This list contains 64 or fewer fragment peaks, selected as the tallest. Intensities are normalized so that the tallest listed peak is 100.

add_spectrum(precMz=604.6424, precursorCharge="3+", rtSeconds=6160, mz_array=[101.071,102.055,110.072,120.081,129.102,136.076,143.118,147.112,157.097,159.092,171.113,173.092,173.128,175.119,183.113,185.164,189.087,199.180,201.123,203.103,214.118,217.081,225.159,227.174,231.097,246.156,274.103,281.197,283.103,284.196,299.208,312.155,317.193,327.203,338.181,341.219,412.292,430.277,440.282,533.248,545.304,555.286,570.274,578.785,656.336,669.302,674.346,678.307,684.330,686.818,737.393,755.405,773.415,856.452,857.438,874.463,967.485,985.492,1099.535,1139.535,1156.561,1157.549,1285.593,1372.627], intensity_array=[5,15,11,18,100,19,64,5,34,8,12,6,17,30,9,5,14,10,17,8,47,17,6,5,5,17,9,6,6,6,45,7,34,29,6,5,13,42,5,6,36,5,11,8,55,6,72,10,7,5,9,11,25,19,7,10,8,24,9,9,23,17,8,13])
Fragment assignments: -
First choice: unassigned

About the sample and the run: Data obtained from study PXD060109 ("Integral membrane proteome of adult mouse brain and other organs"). In terms of species, the sample is from Mus musculus. The sample: genotype: wild type; material: intestine; extract: integral membrane fraction (carbonate-extracted); time: adult. The peptides result from digestion with trypsin.